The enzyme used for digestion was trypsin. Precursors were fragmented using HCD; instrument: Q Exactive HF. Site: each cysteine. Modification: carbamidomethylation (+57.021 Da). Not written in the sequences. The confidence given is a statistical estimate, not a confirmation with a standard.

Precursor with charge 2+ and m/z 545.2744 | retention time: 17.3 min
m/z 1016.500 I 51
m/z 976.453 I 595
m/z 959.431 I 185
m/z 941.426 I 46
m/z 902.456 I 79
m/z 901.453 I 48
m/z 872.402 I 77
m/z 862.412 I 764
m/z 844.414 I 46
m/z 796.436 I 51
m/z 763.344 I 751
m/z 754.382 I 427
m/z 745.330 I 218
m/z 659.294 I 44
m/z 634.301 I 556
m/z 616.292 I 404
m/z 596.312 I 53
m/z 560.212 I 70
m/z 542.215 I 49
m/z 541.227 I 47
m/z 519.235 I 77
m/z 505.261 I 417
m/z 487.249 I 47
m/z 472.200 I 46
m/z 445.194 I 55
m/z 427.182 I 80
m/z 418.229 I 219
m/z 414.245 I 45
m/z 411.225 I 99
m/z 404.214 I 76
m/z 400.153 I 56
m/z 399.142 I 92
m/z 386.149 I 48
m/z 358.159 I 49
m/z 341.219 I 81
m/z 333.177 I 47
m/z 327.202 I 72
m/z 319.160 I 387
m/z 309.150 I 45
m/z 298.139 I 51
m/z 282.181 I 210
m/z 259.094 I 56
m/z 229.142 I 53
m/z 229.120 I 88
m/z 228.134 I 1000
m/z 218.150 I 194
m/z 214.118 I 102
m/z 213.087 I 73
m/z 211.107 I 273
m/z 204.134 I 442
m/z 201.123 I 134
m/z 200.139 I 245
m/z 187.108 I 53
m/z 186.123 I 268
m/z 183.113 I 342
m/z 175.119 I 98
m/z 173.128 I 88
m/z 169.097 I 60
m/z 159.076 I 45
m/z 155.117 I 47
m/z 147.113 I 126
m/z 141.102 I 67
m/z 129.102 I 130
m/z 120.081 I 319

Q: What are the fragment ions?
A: 147.113: y1, 204.134: y2, 319.160: y3, 418.229: y4, 505.261: y5, 634.301: y6, 763.344: y7, 862.412: y8, 976.453: y9, 228.134: b2, 327.202: b3, 129.102: y1-H2O, 186.123: y2-H2O, 187.108: y2-NH3, 487.249: y5-H2O, 616.292: y6-H2O, 745.330: y7-H2O, 959.431: y9-NH3, 211.107: b2-NH3, 200.139: a2, 201.123: internal VE-CO, 214.118: internal NV, 229.120: internal VE, 259.094: internal EE, 358.159: internal VEE, 445.194: internal VEES, 472.200: internal NVEE

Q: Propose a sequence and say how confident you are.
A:
* INVEESVDGK [99%]

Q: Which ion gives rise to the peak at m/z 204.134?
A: That peak, m/z 204.134, is y2: the last 2 residues (GK), charge 1+.

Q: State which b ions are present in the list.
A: b2 and b3.

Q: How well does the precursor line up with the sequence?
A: Compared with the calculated m/z (545.2748), the error amounts to -0.7 ppm.

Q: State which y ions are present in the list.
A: y1, y2, y3, y4, y5, y6, y7, y8 and y9.